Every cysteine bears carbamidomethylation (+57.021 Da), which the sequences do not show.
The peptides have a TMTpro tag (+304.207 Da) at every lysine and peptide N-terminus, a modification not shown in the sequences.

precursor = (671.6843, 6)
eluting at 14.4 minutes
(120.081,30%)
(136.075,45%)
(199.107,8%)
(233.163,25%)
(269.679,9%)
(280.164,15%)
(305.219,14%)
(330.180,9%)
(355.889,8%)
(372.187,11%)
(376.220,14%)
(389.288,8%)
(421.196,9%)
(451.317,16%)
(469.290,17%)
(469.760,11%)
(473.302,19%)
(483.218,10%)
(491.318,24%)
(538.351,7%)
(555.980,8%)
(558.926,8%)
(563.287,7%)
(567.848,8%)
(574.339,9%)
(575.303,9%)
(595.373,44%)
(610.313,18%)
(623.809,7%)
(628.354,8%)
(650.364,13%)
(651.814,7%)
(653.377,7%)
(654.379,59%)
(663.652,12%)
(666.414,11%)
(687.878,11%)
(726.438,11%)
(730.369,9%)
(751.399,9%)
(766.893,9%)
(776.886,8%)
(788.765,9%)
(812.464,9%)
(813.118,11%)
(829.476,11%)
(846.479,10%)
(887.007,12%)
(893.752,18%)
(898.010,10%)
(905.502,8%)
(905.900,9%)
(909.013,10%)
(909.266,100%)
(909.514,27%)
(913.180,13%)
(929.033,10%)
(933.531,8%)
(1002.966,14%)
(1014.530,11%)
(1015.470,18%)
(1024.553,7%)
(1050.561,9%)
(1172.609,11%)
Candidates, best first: {"VSYPLCFIFSSPVGCKPEQQMMYAGSK with an M+1 precursor": "90%"}
Modified residues: only the fixed ones; Formula: C163[13C]21H286N36[15N]6O49S4; Explained intensity: 35%; Backbone bonds with an ion: 9 of 26
Identified fragments: 654.38 is b3, 136.08 is imm(Y), 595.37 is y3, 120.08 is imm(F), 491.32 is b2, 473.30 is b2-H2O, 610.31 is y8^2, 451.32 is y1, 650.36 is int. GCK, 666.41 is y4, 829.48 is y5, 483.22 is int. PEQQ, 846.48 is int. PVGCK, 269.68 is y2^2, 538.35 is y2, 1024.55 is b6

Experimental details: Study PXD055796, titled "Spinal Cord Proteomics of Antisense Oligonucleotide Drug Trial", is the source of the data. Taxonomy: Homo sapiens. Conditions of this sample: run type: fraction series; material: spinal cord tissue; extract: high-pH reversed-phase peptide fraction; fraction: 54. Proteins were digested with trypsin. Instrument = Orbitrap Astral; fragmentation = HCD.